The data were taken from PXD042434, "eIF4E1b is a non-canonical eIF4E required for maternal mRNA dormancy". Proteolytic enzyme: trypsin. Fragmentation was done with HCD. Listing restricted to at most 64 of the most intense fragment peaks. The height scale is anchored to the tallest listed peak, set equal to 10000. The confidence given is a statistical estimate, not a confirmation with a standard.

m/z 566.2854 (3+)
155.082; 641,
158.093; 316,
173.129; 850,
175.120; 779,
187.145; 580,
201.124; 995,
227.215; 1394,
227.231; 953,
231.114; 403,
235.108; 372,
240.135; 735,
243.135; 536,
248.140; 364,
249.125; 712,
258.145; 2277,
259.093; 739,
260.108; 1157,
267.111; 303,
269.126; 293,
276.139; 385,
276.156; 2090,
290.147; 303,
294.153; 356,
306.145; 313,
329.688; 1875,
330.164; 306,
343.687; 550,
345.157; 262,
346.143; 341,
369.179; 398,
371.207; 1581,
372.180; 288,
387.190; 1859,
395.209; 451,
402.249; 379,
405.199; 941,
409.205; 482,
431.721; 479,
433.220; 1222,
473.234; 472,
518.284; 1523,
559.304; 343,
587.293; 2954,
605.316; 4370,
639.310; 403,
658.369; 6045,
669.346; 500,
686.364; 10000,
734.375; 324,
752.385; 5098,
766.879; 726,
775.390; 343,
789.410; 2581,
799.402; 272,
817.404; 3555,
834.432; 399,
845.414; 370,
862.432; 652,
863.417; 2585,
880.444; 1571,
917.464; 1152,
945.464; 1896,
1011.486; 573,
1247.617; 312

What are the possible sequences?
FERPGVMQFSLEEK (prob. 99%)

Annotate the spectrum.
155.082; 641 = int. PG,
158.093; 316 = ?,
173.129; 850 = int. SL-28,
175.120; 779 = ?,
187.145; 580 = ?,
201.124; 995 = int. SL,
227.215; 1394 = ?,
227.231; 953 = ?,
231.114; 403 = ?,
235.108; 372 = int. FS,
240.135; 735 = ?,
243.135; 536 = int. LE,
248.140; 364 = ?,
249.125; 712 = a2,
258.145; 2277 = y2-18,
259.093; 739 = int. EE,
260.108; 1157 = int. MQ,
267.111; 303 = ?,
269.126; 293 = ?,
276.139; 385 = ?,
276.156; 2090 = y2,
290.147; 303 = ?,
294.153; 356 = b5^2,
306.145; 313 = ?,
329.688; 1875 = ?,
330.164; 306 = int. SLE,
343.687; 550 = b6^2,
345.157; 262 = ?,
346.143; 341 = ?,
369.179; 398 = ?,
371.207; 1581 = ?,
372.180; 288 = int. LEE,
387.190; 1859 = y3-18,
395.209; 451 = ?,
402.249; 379 = ?,
405.199; 941 = y3,
409.205; 482 = b7^2,
431.721; 479 = y7-18^2,
433.220; 1222 = b3,
473.234; 472 = b8^2,
518.284; 1523 = y4,
559.304; 343 = a5,
587.293; 2954 = b5,
605.316; 4370 = y5,
639.310; 403 = ?,
658.369; 6045 = a6,
669.346; 500 = ?,
686.364; 10000 = b6,
734.375; 324 = y6-18,
752.385; 5098 = y6,
766.879; 726 = y13-17^2,
775.390; 343 = y13^2,
789.410; 2581 = a7,
799.402; 272 = ?,
817.404; 3555 = b7,
834.432; 399 = ?,
845.414; 370 = ?,
862.432; 652 = y7-18,
863.417; 2585 = y7-17,
880.444; 1571 = y7,
917.464; 1152 = a8,
945.464; 1896 = b8,
1011.486; 573 = y8,
1247.617; 312 = ?

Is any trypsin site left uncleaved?
It has none.

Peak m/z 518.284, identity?
Ion: y4. m/z: 518.284. Corresponds to the last 4 residues (LEEK), charge 1+.

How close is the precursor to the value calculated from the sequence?
The m/z should be 566.2836 in theory, so the error is +3.1 ppm.

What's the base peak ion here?
Assignment for m/z 686.364: b6, i.e. the first 6 residues (FERPGV), charge 1+.